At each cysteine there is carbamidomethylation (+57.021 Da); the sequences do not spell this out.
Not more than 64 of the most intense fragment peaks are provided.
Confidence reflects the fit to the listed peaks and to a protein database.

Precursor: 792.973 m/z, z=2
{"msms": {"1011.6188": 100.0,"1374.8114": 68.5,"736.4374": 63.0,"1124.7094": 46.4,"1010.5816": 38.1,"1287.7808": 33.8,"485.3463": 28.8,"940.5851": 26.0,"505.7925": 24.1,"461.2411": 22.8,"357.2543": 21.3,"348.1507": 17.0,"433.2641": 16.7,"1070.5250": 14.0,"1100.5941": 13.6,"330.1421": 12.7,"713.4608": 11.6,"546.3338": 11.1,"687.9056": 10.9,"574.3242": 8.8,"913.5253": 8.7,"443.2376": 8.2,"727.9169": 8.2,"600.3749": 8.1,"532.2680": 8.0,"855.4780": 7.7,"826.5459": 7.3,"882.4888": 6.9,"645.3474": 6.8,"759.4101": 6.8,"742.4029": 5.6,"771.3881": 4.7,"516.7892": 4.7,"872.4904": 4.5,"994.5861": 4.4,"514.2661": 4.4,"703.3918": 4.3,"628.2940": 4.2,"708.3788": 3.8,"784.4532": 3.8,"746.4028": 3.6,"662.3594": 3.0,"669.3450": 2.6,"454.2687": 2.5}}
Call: LPSYIANLLDKPLK
How sure: firm
Next best: none close
Modifications: none | Calculated monoisotopic mass: 1583.9287 Da | Matched intensity: 73% | Bonds covered: 11 of 13 | Neutral mass: 1583.931 Da | Order not fixed by the main ion series: P12-K14
Marked peaks:
357.2543 → y3
443.2376 → b4-H2O
454.2687 → internal LDKP
461.2411 → b4
485.3463 → y4
546.3338 → a5
574.3242 → b5
600.3749 → y5
687.9056 → y12++
713.4608 → y6
727.9169 → y13-NH3++
736.4374 → y13++
759.4101 → b7
784.4532 → p-NH3++
826.5459 → y7
855.4780 → b8-NH3
872.4904 → b8
940.5851 → y8
994.5861 → y9-NH3
1011.6188 → y9
1100.5941 → b10
1124.7094 → y10
1287.7808 → y11
1374.8114 → y12

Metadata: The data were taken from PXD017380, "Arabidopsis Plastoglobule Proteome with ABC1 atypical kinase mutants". Biological source: Arabidopsis thaliana. Recorded for this sample: strain: Col-0; time: 2.5 weeks growth; medium: soil, 16 hour photoperiod. Proteins were subjected to digestion with trypsin. The instrument was Q Exactive.